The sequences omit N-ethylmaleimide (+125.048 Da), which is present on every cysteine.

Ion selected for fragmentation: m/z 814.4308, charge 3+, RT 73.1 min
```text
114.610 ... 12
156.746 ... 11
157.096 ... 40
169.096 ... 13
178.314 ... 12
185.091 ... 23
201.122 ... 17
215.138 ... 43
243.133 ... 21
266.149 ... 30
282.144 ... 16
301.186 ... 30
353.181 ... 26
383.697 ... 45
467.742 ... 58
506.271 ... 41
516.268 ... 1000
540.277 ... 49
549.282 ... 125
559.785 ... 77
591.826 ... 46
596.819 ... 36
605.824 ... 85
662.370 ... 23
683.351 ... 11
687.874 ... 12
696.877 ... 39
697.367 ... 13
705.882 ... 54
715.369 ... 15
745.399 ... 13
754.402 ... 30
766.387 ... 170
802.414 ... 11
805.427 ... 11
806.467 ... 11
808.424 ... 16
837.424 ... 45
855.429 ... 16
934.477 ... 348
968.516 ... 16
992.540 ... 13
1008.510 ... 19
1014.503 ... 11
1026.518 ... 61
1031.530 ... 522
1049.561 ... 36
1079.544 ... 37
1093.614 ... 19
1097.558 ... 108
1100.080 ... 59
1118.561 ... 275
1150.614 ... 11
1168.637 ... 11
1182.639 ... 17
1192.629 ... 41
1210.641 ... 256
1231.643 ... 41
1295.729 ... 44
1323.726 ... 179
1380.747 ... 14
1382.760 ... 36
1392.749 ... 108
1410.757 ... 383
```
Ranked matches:
#1 ELTGTGRPVDALISPPAPYPSFR 99%
PTMs: none; Molecular formula: C111H173N29O33; Intensity explained: 95%; Bond coverage: 12 of 22; Order taken from the database: E1-L2, G4-R7, P8-D10, P18-Y19, P20-R23
Fragment ions: 157.096: int SP-CO; 169.096: int PA; 185.091: int SP; 201.122: int IS; 215.138: a2; 243.133: b2; 266.149: int PPA; 282.144: int SPP; 353.181: int SPPA; 383.697: y6 2+; 467.742: y8 2+; 506.271: y4; 516.268: y9 2+; 540.277: b11-H2O 2+; 549.282: b11 2+; 559.785: y10 2+; 596.819: b12-H2O 2+; 605.824: b12 2+; 662.370: b13 2+; 696.877: b14-H2O 2+; 697.367: b7-H2O; 705.882: b14 2+; 715.369: b7; 745.399: b15-H2O 2+; 754.402: b15 2+; 766.387: y6; 808.424: precursor-H2O 3+; 837.424: y7; 934.477: y8; 968.516: b19 2+; 1008.510: b10-H2O; 1014.503: y9-NH3; 1026.518: b10; 1031.530: y9; 1049.561: y20 2+; 1079.544: b11-H2O; 1097.558: b11; 1100.080: y21 2+; 1118.561: y10; 1182.639: a12; 1192.629: b12-H2O; 1210.641: b12; 1231.643: y11; 1295.729: a13; 1323.726: b13; 1382.760: a14; 1392.749: b14-H2O; 1410.757: b14

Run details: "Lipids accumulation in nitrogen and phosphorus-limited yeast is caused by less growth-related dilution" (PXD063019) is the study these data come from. Species listed for the study: Yarrowia lipolytica and Rhodotorula toruloides. Sample details: strain: IFO0880; material: cells; method: label-free data-dependent acquisition, Orbitrap Fusion Lumos. The proteins were cleaved with trypsin. MS/MS fragmentation: HCD.